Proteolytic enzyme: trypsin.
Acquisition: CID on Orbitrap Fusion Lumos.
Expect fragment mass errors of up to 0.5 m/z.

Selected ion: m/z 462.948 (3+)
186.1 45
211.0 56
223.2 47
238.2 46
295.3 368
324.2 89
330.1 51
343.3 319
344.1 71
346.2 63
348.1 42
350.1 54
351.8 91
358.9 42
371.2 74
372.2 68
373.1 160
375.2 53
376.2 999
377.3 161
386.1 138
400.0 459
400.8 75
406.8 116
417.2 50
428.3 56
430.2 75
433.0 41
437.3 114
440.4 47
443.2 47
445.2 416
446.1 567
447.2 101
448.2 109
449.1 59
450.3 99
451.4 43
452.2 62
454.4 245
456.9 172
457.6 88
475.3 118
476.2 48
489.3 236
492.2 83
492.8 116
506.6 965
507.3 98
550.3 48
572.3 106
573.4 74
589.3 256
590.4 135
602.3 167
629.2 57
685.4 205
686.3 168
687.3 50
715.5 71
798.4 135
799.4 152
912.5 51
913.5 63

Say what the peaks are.
y(1) at 376.2; y(2) at 475.3; y(2)(2+) at 238.2; y(3) at 589.3; y(3)(2+) at 295.3; y(4)(2+) at 351.8; b(5) at 572.3; b(6) at 685.4; b(6)(2+) at 343.3; b(7) at 798.4; b(7)(2+) at 400.0; b(8) at 912.5; b(9)(2+) at 506.6; b(8)-17(2+) or b(8)-18(2+) at 448.2; y(1) 13C at 377.3; y(2) 13C at 476.2

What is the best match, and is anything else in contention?
- SHSIFLINVK(tmt) 98%

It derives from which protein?
Kinesin-1 heavy chain (KIF5B, P33176), residues 204 to 213.

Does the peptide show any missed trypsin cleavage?
No.